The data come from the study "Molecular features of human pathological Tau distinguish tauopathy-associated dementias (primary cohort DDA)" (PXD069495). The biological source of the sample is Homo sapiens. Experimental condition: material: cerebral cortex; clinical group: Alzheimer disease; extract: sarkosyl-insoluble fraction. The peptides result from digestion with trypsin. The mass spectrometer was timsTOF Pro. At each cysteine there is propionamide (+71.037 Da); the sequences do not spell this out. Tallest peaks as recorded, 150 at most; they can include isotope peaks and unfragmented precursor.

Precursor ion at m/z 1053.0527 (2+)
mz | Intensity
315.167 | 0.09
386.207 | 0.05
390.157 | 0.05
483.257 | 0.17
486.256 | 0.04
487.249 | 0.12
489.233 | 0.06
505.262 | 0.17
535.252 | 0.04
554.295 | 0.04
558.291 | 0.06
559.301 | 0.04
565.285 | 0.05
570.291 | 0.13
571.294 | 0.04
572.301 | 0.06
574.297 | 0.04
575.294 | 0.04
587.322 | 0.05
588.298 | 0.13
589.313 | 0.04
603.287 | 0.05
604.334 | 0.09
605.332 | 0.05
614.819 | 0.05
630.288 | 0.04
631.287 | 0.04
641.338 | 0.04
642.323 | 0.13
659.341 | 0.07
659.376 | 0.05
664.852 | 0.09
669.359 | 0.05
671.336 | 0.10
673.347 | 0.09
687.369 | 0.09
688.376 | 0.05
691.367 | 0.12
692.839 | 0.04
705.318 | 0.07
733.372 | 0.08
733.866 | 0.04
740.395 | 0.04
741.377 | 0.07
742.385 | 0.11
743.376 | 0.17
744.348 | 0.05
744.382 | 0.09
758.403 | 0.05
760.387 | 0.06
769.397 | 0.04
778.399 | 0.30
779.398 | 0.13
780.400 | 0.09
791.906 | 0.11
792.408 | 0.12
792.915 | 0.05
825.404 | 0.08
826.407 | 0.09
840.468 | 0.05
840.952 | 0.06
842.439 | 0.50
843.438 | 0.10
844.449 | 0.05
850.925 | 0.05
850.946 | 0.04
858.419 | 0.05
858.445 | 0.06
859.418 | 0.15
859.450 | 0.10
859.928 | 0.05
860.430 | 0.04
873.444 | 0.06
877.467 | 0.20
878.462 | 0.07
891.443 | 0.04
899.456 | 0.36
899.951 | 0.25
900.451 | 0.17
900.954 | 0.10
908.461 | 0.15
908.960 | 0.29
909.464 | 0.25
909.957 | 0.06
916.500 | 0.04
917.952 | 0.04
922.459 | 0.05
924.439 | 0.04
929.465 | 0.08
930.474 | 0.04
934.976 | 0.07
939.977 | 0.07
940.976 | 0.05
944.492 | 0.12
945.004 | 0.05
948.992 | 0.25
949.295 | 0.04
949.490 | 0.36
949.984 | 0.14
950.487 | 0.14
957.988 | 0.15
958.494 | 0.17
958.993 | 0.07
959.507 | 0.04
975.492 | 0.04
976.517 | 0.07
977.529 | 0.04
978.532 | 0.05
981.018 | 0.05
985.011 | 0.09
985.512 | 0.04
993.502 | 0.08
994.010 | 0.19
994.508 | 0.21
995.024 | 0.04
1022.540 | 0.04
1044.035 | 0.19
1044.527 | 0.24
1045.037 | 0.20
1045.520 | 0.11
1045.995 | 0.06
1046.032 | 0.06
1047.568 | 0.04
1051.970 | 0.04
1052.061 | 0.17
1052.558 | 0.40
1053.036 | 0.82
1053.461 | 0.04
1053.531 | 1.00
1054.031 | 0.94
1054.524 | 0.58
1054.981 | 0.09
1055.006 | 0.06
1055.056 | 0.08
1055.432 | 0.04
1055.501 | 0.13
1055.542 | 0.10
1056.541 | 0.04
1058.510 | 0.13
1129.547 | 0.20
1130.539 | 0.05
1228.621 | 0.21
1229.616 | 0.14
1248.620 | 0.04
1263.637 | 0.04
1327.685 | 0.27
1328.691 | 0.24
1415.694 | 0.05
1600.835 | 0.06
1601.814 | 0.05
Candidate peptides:
#1 TKEQANAVSEAVVSSVNTVAT (confidence 99%)
Formula: C87H149N25O35
Calculated mass: 2104.0648 Da
Share of listed intensity explained: 67%
Bonds covered: 15 of 20
Protein: Gamma-synuclein (SNCG, O76070)
Organism: Homo sapiens
Termini: one end was not made by the enzyme
Stretches of unproven order: T1-Q4, N6-A7, N17-T18
Assigned peaks:
| m/z | ion |
|---|---|
| 1053.531 | p++ M+1 |
| 1054.031 | p++ M+2 |
| 1053.036 | p++ |
| 1054.524 | p++ M+3 |
| 842.439 | b(8) |
| 899.456 | b(18)-H2O++ |
| 949.490 | b(19)-NH3++ |
| 778.399 | y(8) |
| 908.960 | b(18)++ M+1 |
| 1327.685 | b(13) |
| 909.464 | b(18)++ M+2 |
| 899.951 | b(18)-H2O++ M+1 |
| 948.992 | b(19)-H2O++ |
| 1328.691 | b(13) M+1 |
| 994.508 | y(20)-NH3++ M+1 |
| 1228.621 | b(12) |
| 1129.547 | b(11) |
| 877.467 | y(9) |
| 1044.035 | p-H2O++ |
| 994.010 | y(20)-NH3++ |
| 958.494 | b(19)++ M+1 |
| 743.376 | b(7) |
| 900.451 | b(18)-H2O++ M+2 |
| 505.262 | y(5) |
| 908.461 | b(18)++ |
| 957.988 | b(19)++ |
| 1229.616 | b(12) M+1 |
| 950.487 | b(19)-NH3++ M+2 |
| 949.984 | b(19)-NH3++ M+1 |
| 779.398 | y(8) M+1 |
| 1058.510 | b(10) |
| 487.249 | b(4) |
| 691.367 | y(7) |
| 792.408 | b(16)-NH3++ |
| 742.385 | b(15)-H2O++ |
| 791.906 | b(16)-H2O++ |
| 843.438 | b(8) M+1 |
| 900.954 | b(18)-H2O++ M+3 |
| 859.450 | y(9)-H2O |
| 985.011 | b(20)-NH3++ |
| 673.347 | y(7)-H2O |
| 604.334 | y(6) |
| 744.382 | b(7) M+1 |
| 315.167 | internal-VNT |
| 780.400 | y(8) M+2 |
| 929.465 | b(9) |
| 993.502 | b(20)++ |
| 825.404 | b(8)-NH3 |
| 958.993 | b(19)++ M+2 |
| 878.462 | y(9) M+1 |
| 976.517 | y(10) |
| 558.291 | b(5) |
| 760.387 | y(8)-H2O |
| 1600.835 | b(16) |
| 909.957 | b(18)++ M+3 |
| 565.285 | b(11)++ |
| 605.332 | y(6) M+1 |
| 386.207 | internal-KEQ |
| 1601.814 | y(17)-NH3 |
| 792.915 | b(16)-NH3++ M+1 |
| 614.819 | b(12)++ |
| 985.512 | b(20)-NH3++ M+1 |
| 1263.637 | y(13) |
| 1047.568 | y(11) |
| 930.474 | b(9) M+1 |
| 977.529 | y(10) M+1 |